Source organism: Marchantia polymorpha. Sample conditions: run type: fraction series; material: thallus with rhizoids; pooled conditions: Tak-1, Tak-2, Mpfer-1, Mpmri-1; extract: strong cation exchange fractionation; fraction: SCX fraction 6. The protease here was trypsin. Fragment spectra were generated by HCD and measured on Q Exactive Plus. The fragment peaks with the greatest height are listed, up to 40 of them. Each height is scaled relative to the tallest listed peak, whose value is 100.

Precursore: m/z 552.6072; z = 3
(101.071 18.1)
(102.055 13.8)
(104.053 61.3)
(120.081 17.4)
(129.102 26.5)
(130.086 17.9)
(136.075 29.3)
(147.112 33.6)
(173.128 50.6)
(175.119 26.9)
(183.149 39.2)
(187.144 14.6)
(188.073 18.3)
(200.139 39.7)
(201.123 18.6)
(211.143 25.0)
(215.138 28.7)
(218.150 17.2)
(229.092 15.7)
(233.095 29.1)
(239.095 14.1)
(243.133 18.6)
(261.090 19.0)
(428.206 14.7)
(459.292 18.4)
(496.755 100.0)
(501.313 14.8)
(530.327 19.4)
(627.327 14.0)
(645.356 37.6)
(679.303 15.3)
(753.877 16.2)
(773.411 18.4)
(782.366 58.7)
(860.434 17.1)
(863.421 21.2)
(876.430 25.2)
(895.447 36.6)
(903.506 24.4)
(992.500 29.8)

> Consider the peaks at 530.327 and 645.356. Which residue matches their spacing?
Measured gap 115.029 versus residue mass 115.027: a match to aspartate (D).

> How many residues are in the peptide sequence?
It contains 16 residues.

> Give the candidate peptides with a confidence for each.
MEAAHETLQDAAGLAK - very high

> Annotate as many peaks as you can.
y(1) = 147.112; y(2) = 218.150; y(5) = 459.292; y(6) = 530.327; y(7) = 645.356; y(8) = 773.411; y(12)(2+) = 627.327; b(2) = 261.090; y(1)-H2O = 129.102; y(1)-NH3 = 130.086; y(2)-H2O = 200.139; y(2)-NH3 = 201.123; y(15)-H2O(2+) = 753.877; a(2) = 233.095; Imm-Q = 101.071; Imm-E = 102.055; Imm-M = 104.053

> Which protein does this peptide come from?
Conserved oligomeric Golgi complex subunit 7 (AXG93_1335s1450, A0A176W7F1), residues 117 to 132 (shared; other genes: 1).

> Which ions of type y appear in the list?
y1, y2, y5, y6, y7, y8 and y12.

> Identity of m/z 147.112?
The ion y(1) gives the peak at m/z 147.112; it corresponds to the last residue (K), charge 1+.